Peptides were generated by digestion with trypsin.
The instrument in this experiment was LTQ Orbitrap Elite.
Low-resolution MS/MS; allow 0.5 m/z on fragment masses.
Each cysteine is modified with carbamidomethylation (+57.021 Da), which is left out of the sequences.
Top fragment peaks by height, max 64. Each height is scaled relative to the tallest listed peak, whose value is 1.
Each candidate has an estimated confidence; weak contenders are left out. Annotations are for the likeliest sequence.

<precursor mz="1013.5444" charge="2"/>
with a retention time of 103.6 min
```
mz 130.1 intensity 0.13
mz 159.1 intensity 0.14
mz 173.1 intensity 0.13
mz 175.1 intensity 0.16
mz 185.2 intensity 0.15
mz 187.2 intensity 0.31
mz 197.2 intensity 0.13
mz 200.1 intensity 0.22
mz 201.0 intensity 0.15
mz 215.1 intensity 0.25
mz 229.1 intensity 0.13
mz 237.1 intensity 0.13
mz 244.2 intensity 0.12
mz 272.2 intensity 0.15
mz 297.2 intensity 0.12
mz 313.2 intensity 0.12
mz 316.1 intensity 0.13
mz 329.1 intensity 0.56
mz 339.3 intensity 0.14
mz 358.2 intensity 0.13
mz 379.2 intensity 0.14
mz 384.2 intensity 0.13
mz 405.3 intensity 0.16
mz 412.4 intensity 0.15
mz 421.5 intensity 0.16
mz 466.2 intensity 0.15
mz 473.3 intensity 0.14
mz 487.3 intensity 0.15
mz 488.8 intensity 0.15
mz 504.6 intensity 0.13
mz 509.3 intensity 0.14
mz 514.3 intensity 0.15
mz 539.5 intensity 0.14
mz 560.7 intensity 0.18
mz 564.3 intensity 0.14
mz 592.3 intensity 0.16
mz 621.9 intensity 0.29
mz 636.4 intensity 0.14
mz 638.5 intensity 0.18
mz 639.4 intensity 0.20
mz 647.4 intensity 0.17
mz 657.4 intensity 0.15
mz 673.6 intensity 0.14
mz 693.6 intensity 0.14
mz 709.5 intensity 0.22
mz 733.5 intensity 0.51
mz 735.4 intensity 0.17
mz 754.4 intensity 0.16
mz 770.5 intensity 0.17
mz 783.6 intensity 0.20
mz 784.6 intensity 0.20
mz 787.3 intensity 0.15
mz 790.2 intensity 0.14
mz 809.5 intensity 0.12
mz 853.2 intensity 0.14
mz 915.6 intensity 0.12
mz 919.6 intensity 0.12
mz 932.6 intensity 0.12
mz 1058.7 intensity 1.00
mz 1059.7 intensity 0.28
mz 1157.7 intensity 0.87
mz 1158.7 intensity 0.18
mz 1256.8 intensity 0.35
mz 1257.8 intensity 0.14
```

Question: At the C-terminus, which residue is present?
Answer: That is arginine (R).

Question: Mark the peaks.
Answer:
y1+ 175.1
a2+ 187.2
b2-H2O+ 197.2
b2+ 215.1
b3+ 329.1
y3+ 405.3
y4-NH3+ 487.3
b7-H2O+ 639.4
b7+ 657.4
y6+ 733.5
b8+ 770.5
y9+ 1058.7
y9+ M+1 1059.7
y10+ 1157.7
y10+ M+1 1158.7
y11+ 1256.8
y11+ M+1 1257.8

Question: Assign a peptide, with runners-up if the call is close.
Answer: DVNIGSALVVPLDQTVETR (near certain)

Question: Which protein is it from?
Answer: Reducing polyketide synthase FUB1 (FUB1, A0A0D2YG10), residues 1063 to 1081.

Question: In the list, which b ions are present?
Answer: b2, b3, b7 and b8.

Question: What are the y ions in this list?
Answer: y1, y3, y6, y9, y10 and y11.

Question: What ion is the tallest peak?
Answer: m/z 1058.7, ion y9+, the last 9 residues (PLDQTVETR), charge 1+.